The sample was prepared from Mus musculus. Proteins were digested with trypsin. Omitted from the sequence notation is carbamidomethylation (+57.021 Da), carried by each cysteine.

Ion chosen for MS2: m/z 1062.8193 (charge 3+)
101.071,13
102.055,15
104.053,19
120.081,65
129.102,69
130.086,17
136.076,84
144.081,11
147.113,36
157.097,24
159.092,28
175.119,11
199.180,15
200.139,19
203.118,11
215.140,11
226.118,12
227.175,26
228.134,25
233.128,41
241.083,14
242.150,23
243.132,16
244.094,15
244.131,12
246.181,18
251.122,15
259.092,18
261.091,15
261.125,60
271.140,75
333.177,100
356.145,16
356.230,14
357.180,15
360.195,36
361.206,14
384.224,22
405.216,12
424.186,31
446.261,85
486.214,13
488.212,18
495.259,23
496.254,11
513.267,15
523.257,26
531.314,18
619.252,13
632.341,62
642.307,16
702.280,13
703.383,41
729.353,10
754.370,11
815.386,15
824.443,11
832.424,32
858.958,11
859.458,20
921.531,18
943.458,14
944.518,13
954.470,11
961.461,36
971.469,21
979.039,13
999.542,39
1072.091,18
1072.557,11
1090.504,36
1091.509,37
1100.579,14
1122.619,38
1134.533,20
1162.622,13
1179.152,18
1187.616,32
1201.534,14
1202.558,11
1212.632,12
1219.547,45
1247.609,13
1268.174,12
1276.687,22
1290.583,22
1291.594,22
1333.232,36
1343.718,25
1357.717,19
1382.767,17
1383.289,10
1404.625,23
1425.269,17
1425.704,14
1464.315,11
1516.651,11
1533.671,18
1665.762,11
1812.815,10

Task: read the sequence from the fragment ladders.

Precursor neutral mass is 3185.436 Da (m/z 1062.8193, charge state 3+).

y ladder from the C-terminus, baseline water + proton = 19.018:
y1 147.113: +128.095 = K
y ion 333.177: +186.064 = a gap (could be W, or A + D, or E + G, in either order)
y ion 446.261: +113.084 = L/I
y ion 632.341: +186.080 = W
y ion 703.383: +71.042 = A
y ion 832.424: +129.041 = E
y ion 961.461: +129.037 = E
y ion 1090.504: +129.043 = E
y ion 1219.547: +129.043 = E
y ion 1290.583: +71.036 = A
y ion 1404.625: +114.042 = N
y ion 1533.671: +129.046 = E
Mass difference, last y ion to MH+: 1652.77 = a gap of unknown composition

b series from the N-terminal end, starting value H+ (1.007):
b ion 157.097: +156.090 = a gap (could be R, or G + V, in either order)
b ion 271.140: +114.043 = N
b ion 384.224: +113.084 = L/I
b ion 513.267: +129.043 = E
b ion 642.307: +129.040 = E
b ion 971.469: +329.162 = a gap of unknown composition
b ion 1134.533: +163.064 = Y
b ion 1247.609: +113.076 = L/I

The complement of y 1533.671 lies 406.17 from b 1247.609: a gap of unknown composition

These singly charged ions give only part of the sequence: (156.090 Da)NLEE(329.162 Da)YL(406.17 Da)ENAEEEEAWL(186.064 Da)K. Mass does not tell L from I, so L stands for either.

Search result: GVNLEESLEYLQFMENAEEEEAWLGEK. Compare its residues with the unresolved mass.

- GV: calculated 156.090, observed 156.090
- SLE: calculated 329.159, observed 329.162
- QFM: calculated 406.167, observed 406.17
- GE: calculated 186.064, observed 186.064
The whole peptide comes to 3185.439 Da, against 3185.436 measured.

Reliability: 99%
Annotated peaks:
| m/z | ion |
|---|---|
| 101.071 | imm Q |
| 102.055 | imm E |
| 104.053 | imm M |
| 120.081 | imm F |
| 129.102 | a2 |
| 130.086 | y1-17 |
| 136.076 | imm Y |
| 147.113 | y1 |
| 157.097 | b2 |
| 159.092 | imm W |
| 200.139 | internal-NL-28 |
| 215.140 | internal-LE-28 |
| 228.134 | internal-NL |
| 241.083 | internal-EE-18 |
| 242.150 | internal-LQ |
| 243.132 | internal-LE |
| 244.094 | internal-EN |
| 259.092 | internal-EE |
| 261.091 | internal-ME |
| 271.140 | b3 |
| 333.177 | y3 |
| 356.230 | a4 |
| 384.224 | b4 |
| 405.216 | internal-YLQ |
| 446.261 | y4 |
| 495.259 | b5-18 |
| 513.267 | b5 |
| 632.341 | y5 |
| 642.307 | b6 |
| 703.383 | y6 |
| 815.386 | y7-17 |
| 832.424 | y7 |
| 943.458 | y8-18 |
| 961.461 | y8 |
| 971.469 | b9 |
| 1090.504 | y9 |
| 1091.509 | y9 isotope |
| 1134.533 | b10 |
| 1201.534 | y10-18 |
| 1219.547 | y10 |
| 1247.609 | b11 |
| 1290.583 | y11 |
| 1291.594 | y11 isotope |
| 1404.625 | y12 |
| 1516.651 | y13-17 |
| 1533.671 | y13 |